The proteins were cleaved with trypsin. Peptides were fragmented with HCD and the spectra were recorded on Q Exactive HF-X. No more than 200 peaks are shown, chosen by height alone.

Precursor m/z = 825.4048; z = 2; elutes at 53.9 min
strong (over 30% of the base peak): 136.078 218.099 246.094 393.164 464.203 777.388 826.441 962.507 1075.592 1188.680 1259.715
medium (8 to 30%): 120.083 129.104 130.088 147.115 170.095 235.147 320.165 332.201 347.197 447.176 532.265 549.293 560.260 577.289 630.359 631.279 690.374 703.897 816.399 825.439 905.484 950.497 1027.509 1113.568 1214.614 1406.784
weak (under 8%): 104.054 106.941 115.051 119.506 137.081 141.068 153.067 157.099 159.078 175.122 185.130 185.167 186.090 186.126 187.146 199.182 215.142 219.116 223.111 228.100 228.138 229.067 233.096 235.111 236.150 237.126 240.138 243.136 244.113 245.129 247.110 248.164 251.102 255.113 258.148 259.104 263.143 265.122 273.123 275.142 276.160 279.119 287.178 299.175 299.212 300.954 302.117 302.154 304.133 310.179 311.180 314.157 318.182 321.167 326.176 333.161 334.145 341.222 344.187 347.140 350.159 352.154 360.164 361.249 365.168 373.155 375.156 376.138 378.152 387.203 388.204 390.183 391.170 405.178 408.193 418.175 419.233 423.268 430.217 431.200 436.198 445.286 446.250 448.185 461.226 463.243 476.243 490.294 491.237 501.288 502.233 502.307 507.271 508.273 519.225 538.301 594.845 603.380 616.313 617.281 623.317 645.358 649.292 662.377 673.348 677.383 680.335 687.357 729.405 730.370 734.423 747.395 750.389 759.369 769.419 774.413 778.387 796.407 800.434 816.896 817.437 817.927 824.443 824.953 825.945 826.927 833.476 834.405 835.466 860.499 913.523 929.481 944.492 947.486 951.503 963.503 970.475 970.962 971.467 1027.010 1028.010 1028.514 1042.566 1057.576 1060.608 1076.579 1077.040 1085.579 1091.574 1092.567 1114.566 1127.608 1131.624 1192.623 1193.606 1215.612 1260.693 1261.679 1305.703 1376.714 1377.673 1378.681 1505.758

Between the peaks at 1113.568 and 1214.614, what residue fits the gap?
Here the gap is 101.046, a match for threonine (T) with its residue mass of 101.048.

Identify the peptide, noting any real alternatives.
GGASYTYDTMLELTK
Reliability: near certain, 99%

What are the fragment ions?
104.05: imm(M)
115.05: b2
129.10: y1-H2O
130.09: y1-NH3
136.08: imm(Y)
137.08: imm(Y) iso1
147.12: y1
186.09: b3
245.13: a4
248.16: y2
255.11: b4-H2O
273.12: b4
361.25: y3
418.18: b5-H2O
490.29: y4
519.23: b6-H2O
603.38: y5
680.34: y11-H2O++
734.42: y6
759.37: y13-H2O++
816.40: parent-H2O++
816.90: parent-H2O++ iso1
835.47: y7
950.50: y8
951.50: y8 iso1
1113.57: y9
1114.57: y9 iso1
1214.61: y10
1215.61: y10 iso1
1377.67: y11
1378.68: y11 iso1

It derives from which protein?
Probable nicotinate-nucleotide adenylyltransferase (nadD, A0A1D2LBH4, Brochothrix thermosphacta), residues 81 to 95.